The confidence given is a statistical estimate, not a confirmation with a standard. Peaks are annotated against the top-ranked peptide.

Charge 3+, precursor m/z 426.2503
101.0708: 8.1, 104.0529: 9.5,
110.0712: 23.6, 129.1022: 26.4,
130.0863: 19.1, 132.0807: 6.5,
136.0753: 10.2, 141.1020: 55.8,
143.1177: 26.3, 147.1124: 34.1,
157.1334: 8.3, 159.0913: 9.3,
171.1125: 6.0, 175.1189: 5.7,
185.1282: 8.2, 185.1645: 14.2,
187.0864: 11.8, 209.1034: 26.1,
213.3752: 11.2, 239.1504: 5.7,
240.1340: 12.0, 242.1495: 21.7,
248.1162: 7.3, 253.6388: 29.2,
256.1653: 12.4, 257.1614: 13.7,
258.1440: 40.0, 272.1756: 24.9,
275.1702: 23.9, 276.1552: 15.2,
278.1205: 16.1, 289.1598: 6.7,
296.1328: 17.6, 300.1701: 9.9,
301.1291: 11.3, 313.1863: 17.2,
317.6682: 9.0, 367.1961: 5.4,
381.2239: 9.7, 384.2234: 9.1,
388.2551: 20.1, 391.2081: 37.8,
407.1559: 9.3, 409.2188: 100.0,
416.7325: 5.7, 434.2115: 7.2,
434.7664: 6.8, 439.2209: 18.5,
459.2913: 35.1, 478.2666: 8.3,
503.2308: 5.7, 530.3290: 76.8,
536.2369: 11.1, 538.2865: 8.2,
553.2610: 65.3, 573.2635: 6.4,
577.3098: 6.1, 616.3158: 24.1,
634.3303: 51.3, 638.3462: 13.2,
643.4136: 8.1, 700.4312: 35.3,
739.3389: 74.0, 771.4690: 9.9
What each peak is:
mz,ion
147.1124,y(1) +K
275.1702,y(2) +Q
388.2551,y(3) +I
459.2913,y(4) +A
530.3290,y(5) +A
643.4136,y(6) +I
700.4312,y(7) +G
771.4690,y(8) +A
434.7664,y(9) 2+ +P
209.1034,b(2) +HA
296.1328,b(3) +S
409.2188,b(4) +I
253.6388,b(5) 2+ +P
577.3098,b(6) +A
289.1598,b(6) 2+
634.3303,b(7) +G
317.6682,b(7) 2+
129.1022,y(1)-H2O
130.0863,y(1)-NH3
257.1614,y(2)-H2O
258.1440,y(2)-NH3
278.1205,b(3)-H2O
391.2081,b(4)-H2O
616.3158,b(7)-H2O
381.2239,a(4)
143.1177,internal GI-CO
157.1334,internal IA-CO
171.1125,internal GI
185.1282,internal IA
242.1495,internal IQ
256.1653,internal IAA
313.1863,internal AIQ
384.2234,internal AAIQ
101.0708,immonium Q
110.0712,immonium H
Top candidate: HASIPAGIAAIQK [moderate]; else HASIPAGIAALQK [very low]
I/L variants: identical fragment masses.
Observed mass: 1275.729 Da

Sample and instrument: Origin (species): Maribacter sp. MAR_2009_72. Sample details: strain: MAR_2009_72 (DSM 29384); material: cells; medium: HaHa_100V with 0.3 g/L casamino acids; treatment: galactose; dose: 2 g/L; time: harvest at OD600 0.25. The digest was prepared with trypsin. Note that the data were acquired on Q Exactive HF with HCD fragmentation.